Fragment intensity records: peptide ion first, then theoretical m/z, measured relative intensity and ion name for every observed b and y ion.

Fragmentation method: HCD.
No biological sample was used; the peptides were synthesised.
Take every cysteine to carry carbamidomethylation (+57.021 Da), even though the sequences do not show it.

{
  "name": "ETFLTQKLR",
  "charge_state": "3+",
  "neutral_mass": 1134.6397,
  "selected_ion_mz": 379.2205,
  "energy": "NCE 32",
  "mzs": [175.119,272.682,288.203,323.206,379.748,416.298,453.282,544.357,645.404,758.488],
  "intensities": [35.0,4.0,36.0,46.0,28.0,60.0,13.0,56.0,100.0,19.0],
  "label": ["y1","y4(2+)","y2","y5(2+)","y6(2+)","y3","y7(2+)","y4","y5","y6"]
}

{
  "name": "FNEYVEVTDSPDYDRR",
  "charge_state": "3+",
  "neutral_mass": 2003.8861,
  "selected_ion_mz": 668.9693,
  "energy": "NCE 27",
  "mzs": [166.114,175.119,262.119,305.159,331.220,391.161,411.199,454.715,512.228,554.225,562.752,609.310,612.286,653.293,676.807,726.342,807.873,872.395,908.422,929.416],
  "intensities": [5.0,4.0,48.0,3.0,16.0,25.0,2.0,31.0,4.0,6.0,16.0,8.0,26.0,2.0,83.0,100.0,76.0,89.0,8.0,32.0],
  "label": ["y2(2+)","y1","b2","y4(2+)","y2","b3","y6(2+)","y7(2+)","y8(2+)","b4","y9(2+)","y4","y10(2+)","b5","y11(2+)","y12(2+)","y13(2+)","y14(2+)","y7","y15(2+)"]
}

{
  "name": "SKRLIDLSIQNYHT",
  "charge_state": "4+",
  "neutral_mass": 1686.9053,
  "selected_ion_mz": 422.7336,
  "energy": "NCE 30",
  "mzs": [120.066,129.066,257.124,267.619,299.705,305.187,331.648,357.219,372.235,413.761,420.188,457.277,485.319,513.819,534.231,577.848,598.404,662.289,713.430,826.515,913.547,1026.631],
  "intensities": [12.0,6.0,90.0,1.0,5.0,17.0,5.0,46.0,5.0,48.0,28.0,100.0,7.0,15.0,61.0,2.0,20.0,21.0,33.0,17.0,37.0,2.0],
  "label": ["y1","y2(2+)","y2","y4(2+)","b5(2+)","b8(3+)","y5(2+)","b6(2+)","b3","b7(2+)","y3","b8(2+)","b4","b9(2+)","y4","b10(2+)","b5","y5","b6","b7","b8","b9"]
}

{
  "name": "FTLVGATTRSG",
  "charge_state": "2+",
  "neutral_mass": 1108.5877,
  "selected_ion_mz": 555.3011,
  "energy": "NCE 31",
  "mzs": [249.123,362.207,374.701,420.220,431.243,461.276,518.297,521.268,592.305,649.326,748.395,861.479,962.527],
  "intensities": [18.0,9.0,1.0,3.0,2.0,3.0,1.0,10.0,12.0,100.0,46.0,27.0,4.0],
  "label": ["b2","b3","y8(2+)","y4","y9(2+)","b4","b5","y5","y6","y7","y8","y9","y10"]
}

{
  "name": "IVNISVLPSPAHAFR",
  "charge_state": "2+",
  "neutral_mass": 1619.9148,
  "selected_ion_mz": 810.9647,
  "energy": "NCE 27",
  "mzs": [175.119,213.160,322.187,327.203,393.224,440.287,441.733,498.275,527.319,530.283,626.387,647.867,698.373,704.888,739.471,754.423,785.405,882.458,995.542,1094.611,1181.643,1294.727,1408.770],
  "intensities": [1.0,6.0,2.0,31.0,2.0,8.0,2.0,2.0,9.0,1.0,9.0,1.0,5.0,5.0,7.0,1.0,3.0,100.0,34.0,12.0,28.0,3.0,3.0],
  "label": ["y1","b2","y2","b3","y3","b4","y8(2+)","y9(2+)","b5","y4","b6","y12(2+)","y6","y13(2+)","b7","y14(2+)","y7","y8","y9","y10","y11","y12","y13"]
}

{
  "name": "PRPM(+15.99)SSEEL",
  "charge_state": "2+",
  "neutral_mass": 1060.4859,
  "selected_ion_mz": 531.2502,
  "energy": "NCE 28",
  "mzs": [132.102,254.161,261.145,293.144,336.660,390.187,401.182,465.703,498.249,585.281,672.313,801.356,808.339,930.399,964.440],
  "intensities": [45.0,51.0,11.0,2.0,7.0,2.0,33.0,100.0,12.0,12.0,22.0,94.0,20.0,87.0,2.0],
  "label": ["y1","b2","y2","b5(2+)","b6(2+)","y3","b7(2+)","b8(2+)","b4","b5","b6","b7","y7","b8","y8"]
}

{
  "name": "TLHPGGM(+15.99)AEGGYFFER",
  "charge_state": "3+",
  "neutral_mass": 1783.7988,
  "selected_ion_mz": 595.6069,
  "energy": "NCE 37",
  "mzs": [175.119,215.139,226.119,282.150,299.653,304.162,352.198,355.668,391.187,451.230,484.219,506.272,563.294,598.298,710.329,761.362,781.366,818.383,875.405,910.409,1004.447,1024.452,1075.484],
  "intensities": [45.0,6.0,2.0,4.0,3.0,17.0,50.0,22.0,3.0,59.0,1.0,2.0,43.0,81.0,34.0,19.0,20.0,24.0,100.0,3.0,14.0,6.0,6.0],
  "label": ["y1","b2","y3(2+)","b6(2+)","y4(2+)","y2","b3","b7(2+)","b8(2+)","y3","b10(2+)","b5","b6","y4","b7","y5","b8","y6","y7","b9","y8","b11","y9"]
}

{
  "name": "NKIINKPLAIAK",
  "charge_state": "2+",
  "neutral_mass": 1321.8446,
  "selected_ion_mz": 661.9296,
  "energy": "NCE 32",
  "mzs": [147.113,218.150,243.145,331.234,356.229,402.271,469.313,484.319,540.861,588.877,604.908,612.408,711.451,740.503,854.546,967.630,992.625,1080.714,1105.709],
  "intensities": [30.0,39.0,81.0,6.0,97.0,9.0,23.0,4.0,16.0,4.0,18.0,44.0,6.0,14.0,45.0,100.0,10.0,65.0,16.0],
  "label": ["y1","y2","b2","y3","b3","y4","b4","y9(2+)","y10(2+)","b11(2+)","y11(2+)","y6","b6","y7","y8","y9","b9","y10","b10"]
}

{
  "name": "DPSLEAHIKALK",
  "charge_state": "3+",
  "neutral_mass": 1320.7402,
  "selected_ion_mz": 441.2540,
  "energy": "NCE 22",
  "mzs": [147.113,213.087,300.119,331.234,355.240,375.674,390.758,413.203,455.279,459.329,511.821,542.246,555.338,572.413,588.325,603.864],
  "intensities": [3.0,20.0,6.0,1.0,2.0,1.0,11.0,1.0,22.0,2.0,24.0,2.0,100.0,3.0,2.0,8.0],
  "label": ["y1","b2","b3","y3","y6(2+)","b7(2+)","y7(2+)","b4","y8(2+)","y4","y9(2+)","b5","y10(2+)","y5","b11(2+)","y11(2+)"]
}

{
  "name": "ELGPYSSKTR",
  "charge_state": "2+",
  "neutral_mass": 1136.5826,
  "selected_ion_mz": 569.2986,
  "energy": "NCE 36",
  "mzs": [175.119,243.134,276.167,289.666,371.198,404.262,419.725,448.235,491.294,504.777,578.326,741.389,838.442,895.463,1008.547],
  "intensities": [11.0,7.0,10.0,2.0,6.0,9.0,50.0,67.0,37.0,8.0,100.0,58.0,35.0,80.0,2.0],
  "label": ["y1","b2","y2","y5(2+)","y6(2+)","y3","y7(2+)","y8(2+)","y4","y9(2+)","y5","y6","y7","y8","y9"]
}

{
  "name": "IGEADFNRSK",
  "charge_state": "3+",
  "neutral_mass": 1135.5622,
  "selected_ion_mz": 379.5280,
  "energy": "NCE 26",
  "mzs": [147.113,171.113,234.145,326.182,383.696,390.246,419.214,483.736,504.289,512.246,651.357,766.384,837.421],
  "intensities": [2.0,4.0,2.0,9.0,7.0,2.0,27.0,8.0,8.0,100.0,14.0,15.0,18.0],
  "label": ["y1","b2","y2","y5(2+)","y6(2+)","y3","y7(2+)","y8(2+)","y4","y9(2+)","y5","y6","y7"]
}

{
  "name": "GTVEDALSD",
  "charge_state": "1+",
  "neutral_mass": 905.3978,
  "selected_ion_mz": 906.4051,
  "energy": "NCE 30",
  "mzs": [159.076,221.077,258.145,334.161,387.187,502.214,573.251,686.336],
  "intensities": [23.2,35.7,25.0,26.8,71.4,39.3,100.0,35.7],
  "label": ["b2","y2","b3","y3","b4","b5","b6","b7"]
}